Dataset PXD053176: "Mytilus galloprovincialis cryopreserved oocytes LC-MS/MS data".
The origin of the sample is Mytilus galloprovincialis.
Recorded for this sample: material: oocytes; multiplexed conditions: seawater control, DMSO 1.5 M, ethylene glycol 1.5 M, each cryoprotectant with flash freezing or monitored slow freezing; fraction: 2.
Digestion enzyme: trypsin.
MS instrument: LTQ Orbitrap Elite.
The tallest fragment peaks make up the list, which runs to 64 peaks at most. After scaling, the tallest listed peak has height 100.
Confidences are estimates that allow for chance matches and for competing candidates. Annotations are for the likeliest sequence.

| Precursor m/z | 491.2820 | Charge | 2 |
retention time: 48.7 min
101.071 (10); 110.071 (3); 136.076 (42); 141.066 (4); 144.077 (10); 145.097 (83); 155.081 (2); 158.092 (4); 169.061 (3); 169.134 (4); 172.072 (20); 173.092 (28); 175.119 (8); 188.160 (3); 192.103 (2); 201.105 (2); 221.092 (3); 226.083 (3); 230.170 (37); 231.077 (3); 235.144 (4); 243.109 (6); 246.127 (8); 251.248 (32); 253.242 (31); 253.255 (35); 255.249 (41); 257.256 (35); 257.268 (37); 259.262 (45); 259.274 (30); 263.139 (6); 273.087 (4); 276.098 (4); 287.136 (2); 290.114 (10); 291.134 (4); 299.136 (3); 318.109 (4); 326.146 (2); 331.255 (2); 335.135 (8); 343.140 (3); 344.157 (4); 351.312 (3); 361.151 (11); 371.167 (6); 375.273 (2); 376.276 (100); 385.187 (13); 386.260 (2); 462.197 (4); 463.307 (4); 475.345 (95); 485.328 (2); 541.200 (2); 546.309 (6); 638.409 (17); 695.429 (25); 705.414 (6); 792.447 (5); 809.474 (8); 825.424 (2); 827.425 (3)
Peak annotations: 376.276 y1; 475.345 y2; 638.409 y3; 695.429 y4; 809.474 y5; 173.092 b2; 287.136 b3; 344.157 b4; 792.447 y5-NH3; 155.081 b2-H2O; 326.146 b4-H2O; 145.097 a2; 144.077 NG-CO internal; 172.072 NG internal; 221.092 GY internal; 235.144 YV-CO internal; 243.109 ANG internal; 263.139 YV internal; 335.135 NGY internal; 136.076 Y immonium; 230.170 tag ion
Candidate: TANGYVK[TMT6plex] (confident)
PTMs: a TMT 6/10/11-plex tag on K7 | Calculated mass: 980.5494 Da | Precursor mass error: +0.1 ppm | Explained intensity: 53% | Cleavages seen: 5 of 6 | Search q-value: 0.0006